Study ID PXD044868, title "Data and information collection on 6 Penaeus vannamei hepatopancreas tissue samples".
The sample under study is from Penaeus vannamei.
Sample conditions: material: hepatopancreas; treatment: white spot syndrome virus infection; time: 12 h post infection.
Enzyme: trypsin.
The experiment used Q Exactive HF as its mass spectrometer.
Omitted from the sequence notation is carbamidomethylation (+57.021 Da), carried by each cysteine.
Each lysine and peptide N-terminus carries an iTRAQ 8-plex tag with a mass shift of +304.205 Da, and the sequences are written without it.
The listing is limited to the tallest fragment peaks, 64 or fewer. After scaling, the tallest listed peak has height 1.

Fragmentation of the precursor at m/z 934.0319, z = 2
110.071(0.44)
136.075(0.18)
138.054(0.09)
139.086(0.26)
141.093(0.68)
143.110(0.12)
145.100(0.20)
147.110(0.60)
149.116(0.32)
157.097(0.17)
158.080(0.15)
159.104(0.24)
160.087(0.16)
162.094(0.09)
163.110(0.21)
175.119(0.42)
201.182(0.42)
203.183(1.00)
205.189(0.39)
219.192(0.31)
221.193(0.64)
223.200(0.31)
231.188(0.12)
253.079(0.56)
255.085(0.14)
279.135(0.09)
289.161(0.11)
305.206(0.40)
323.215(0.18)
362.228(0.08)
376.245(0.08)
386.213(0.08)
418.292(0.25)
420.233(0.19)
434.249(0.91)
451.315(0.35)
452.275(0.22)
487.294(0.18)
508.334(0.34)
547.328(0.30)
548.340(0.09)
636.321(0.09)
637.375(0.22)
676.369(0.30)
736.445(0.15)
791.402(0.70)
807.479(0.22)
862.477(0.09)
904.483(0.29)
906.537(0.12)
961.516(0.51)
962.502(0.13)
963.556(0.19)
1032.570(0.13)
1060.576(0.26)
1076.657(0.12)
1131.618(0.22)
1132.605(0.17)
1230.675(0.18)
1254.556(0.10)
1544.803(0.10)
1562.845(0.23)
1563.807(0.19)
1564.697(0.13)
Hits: {"ELEDLGVAVEGK": "almost certain"}
Modifications: only the fixed ones; Elemental formula: C68[13C]14H139N19[15N]2O27; Mass error: -3.6 ppm; Backbone bonds with an ion: 11 of 11; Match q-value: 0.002; Protein match: Aminopeptidase NAALADL1 (C7M84_003070, A0A423TP75); Protein positions: 169-180; Neutral mass: 1866.049 Da; Order not fixed by the main ion series: none
Explained peaks: {"434.25": "b1", "451.32": "y1", "508.33": "y2", "547.33": "b2", "637.38": "y3", "676.37": "b3", "736.45": "y4", "791.40": "b4", "807.48": "y5", "904.48": "b5", "906.54": "y6", "961.52": "b6", "1060.58": "b7", "1076.66": "y8", "1131.62": "b8", "1230.68": "b9"}